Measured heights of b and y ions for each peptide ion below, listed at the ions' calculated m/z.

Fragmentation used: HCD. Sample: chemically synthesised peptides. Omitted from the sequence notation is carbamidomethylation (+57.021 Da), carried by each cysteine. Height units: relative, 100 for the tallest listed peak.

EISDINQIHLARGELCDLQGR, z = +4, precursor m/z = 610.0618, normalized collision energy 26
243.134 (6) "b2"
360.199 (3) "y3"
473.283 (3) "y4"
508.928 (2) "y13+++"
546.623 (3) "y14+++"
588.310 (2) "y5"
589.309 (5) "y15+++"
602.299 (2) "y10++"
627.323 (48) "y16+++"
637.817 (3) "y11++"
665.018 (40) "y17+++"
693.349 (1) "b18+++"
694.359 (8) "y12++"
703.360 (31) "y18+++"
732.371 (100) "y19+++"
736.036 (3) "b19+++"
748.341 (2) "y6"
762.889 (18) "y13++"
770.066 (1) "y20+++"
819.431 (9) "y14++"
883.460 (5) "y15++"
940.481 (6) "y16++"

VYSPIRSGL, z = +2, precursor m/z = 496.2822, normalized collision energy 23
263.139 (40) "b2"
321.700 (10) "y6++"
350.171 (16) "b3"
365.216 (20) "y7++"
432.257 (2) "y4"
446.748 (3) "y8++"
545.341 (3) "y5"
642.393 (41) "y6"
729.425 (100) "y7"
892.489 (10) "y8"

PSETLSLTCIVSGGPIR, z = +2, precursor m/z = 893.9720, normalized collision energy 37
175.119 (24) "y1"
185.092 (38) "b2"
314.135 (34) "b3"
385.256 (4) "y3"
415.182 (33) "b4"
442.277 (8) "y4"
499.299 (14) "y5"
528.266 (6) "b5"
586.331 (36) "y6"
615.298 (5) "b6"
685.399 (27) "y7"
798.483 (19) "y8"
958.514 (42) "y9"
1059.562 (80) "y10"
1172.646 (44) "y11"
1259.678 (100) "y12"
1372.762 (28) "y13"
1473.809 (19) "y14"
1602.852 (6) "y15"
1689.884 (8) "y16"

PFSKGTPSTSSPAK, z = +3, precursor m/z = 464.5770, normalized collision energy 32
147.113 (47) "y1"
218.150 (12) "y2"
230.631 (1) "b4++"
245.128 (28) "b2"
259.142 (2) "b5++"
309.666 (10) "b6++"
315.203 (100) "y3"
332.160 (13) "b3"
358.192 (7) "b7++"
387.703 (67) "y8++"
401.708 (5) "b8++"
402.235 (34) "y4"
438.227 (6) "y9++"
452.232 (3) "b9++"
489.267 (51) "y5"
495.748 (3) "b10++"
517.277 (10) "b5"
530.785 (26) "y11++"
539.264 (6) "b11++"
574.301 (30) "y12++"
587.791 (1) "b12++"
590.314 (78) "y6"
618.325 (25) "b6"
623.309 (3) "b13++"
647.836 (36) "y13++"
677.346 (86) "y7"
774.399 (81) "y8"
802.409 (4) "b8"
875.447 (8) "y9"
903.457 (2) "b9"
932.468 (36) "y10"
990.489 (2) "b10"
1060.563 (5) "y11"
1077.521 (4) "b11"